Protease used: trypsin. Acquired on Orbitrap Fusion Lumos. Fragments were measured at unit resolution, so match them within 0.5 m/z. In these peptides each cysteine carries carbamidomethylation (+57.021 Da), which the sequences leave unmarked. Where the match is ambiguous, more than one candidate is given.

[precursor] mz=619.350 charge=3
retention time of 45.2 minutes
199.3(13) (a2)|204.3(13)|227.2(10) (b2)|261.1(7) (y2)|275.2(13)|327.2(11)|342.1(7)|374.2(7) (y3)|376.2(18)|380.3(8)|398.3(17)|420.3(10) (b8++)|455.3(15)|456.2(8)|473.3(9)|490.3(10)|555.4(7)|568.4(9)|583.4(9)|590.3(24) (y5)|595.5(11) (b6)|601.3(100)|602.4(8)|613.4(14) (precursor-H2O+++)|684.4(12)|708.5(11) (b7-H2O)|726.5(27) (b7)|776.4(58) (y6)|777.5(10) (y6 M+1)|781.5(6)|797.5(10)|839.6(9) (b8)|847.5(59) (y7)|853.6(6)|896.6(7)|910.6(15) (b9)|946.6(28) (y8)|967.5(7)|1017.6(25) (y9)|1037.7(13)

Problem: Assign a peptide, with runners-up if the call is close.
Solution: LLASPLMLAVAWSELNK - 99%